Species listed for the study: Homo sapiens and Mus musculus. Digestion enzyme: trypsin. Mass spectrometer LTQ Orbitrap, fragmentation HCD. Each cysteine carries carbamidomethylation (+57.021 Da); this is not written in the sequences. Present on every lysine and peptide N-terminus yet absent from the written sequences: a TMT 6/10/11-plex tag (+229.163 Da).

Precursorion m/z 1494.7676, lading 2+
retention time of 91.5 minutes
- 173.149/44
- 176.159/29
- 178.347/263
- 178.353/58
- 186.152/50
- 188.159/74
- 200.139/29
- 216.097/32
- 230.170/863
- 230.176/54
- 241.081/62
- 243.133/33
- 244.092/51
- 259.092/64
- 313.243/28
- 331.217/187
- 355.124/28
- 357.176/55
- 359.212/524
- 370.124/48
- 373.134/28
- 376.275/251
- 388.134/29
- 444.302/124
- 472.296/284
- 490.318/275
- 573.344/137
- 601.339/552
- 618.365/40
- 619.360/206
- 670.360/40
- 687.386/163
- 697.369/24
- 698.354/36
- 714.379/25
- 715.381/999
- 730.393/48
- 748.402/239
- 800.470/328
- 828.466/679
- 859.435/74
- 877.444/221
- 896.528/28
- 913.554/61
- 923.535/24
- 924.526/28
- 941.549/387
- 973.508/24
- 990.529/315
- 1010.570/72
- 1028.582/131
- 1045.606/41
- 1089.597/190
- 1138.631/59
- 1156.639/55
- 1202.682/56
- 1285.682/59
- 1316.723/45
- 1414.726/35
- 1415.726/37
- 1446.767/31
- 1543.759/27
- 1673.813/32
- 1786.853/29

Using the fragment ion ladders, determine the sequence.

The neutral mass calculated from the precursor m/z 1494.7676 and charge 2+ is 2987.521 Da.

The y-ion series, read from the C-terminus, with a start of 19.018 (water plus a proton):
y1 376.275: +357.257 = K(+229.16)
y2 490.318: +114.043 = N
y3 619.360: +129.042 = E
y4 748.402: +129.042 = E
y5 877.444: +129.042 = E
y6 990.529: +113.085 = L/I
y7 1089.597: +99.068 = V
y8 1202.682: +113.085 = L/I
y9 1316.723: +114.041 = N
Between the last y ion and the whole peptide (MH+): 1671.80 = a gap (residues unknown)

Reading from the N-terminal end, the b series starts at a proton (1.007):
b1 359.212: +358.205 = E with the terminal +229.16
b2 472.296: +113.084 = L/I
b3 601.339: +129.043 = E
b4 715.381: +114.042 = N
b5 828.466: +113.085 = L/I
b6 941.549: +113.083 = L/I
b7 1028.582: +87.033 = S
b8 1156.639: +128.057 = Q
b9 1285.682: +129.043 = E
b10 1414.726: +129.044 = E
b11 1543.759: +129.033 = E
b13 1786.853: +243.094 = a gap consistent with D + Q, or E + N, or G + W

Joining the ladders at b 1543.759 and y 1316.723: 129.05 = E

ELENLLSQEEEENIVLEEENK matches; calculated mass 2987.523 Da. These steps cannot tell L from I.

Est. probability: 99%
Fragment matches:
216.10	int. SQ
230.17	cleaved tag
241.08	int. EE-H2O
243.13	int. LE
244.09	int. EN
259.09	int. EE
331.22	a1
355.12	int. EEN-H2O
357.18	int. LEN
359.21	b1
370.12	int. EEE-H2O
373.13	int. EEN
376.28	y1
388.13	int. EEE
444.30	a2
472.30	b2
490.32	y2
573.34	a3
601.34	b3
619.36	y3
687.39	a4
697.37	b4-H2O
698.35	b4-NH3
714.38	y10-H2O++
715.38	b4
730.39	y4-H2O
748.40	y4
800.47	a5
828.47	b5
859.44	y5-H2O
877.44	y5
913.55	a6
923.54	b6-H2O
924.53	b6-NH3
941.55	b6
973.51	y6-NH3
990.53	y6
1010.57	b7-H2O
1028.58	b7
1089.60	y7
1138.63	b8-H2O
1156.64	b8
1202.68	y8
1285.68	b9
1316.72	y9
1414.73	b10
1415.73	b10 isotope
1543.76	b11
1786.85	b13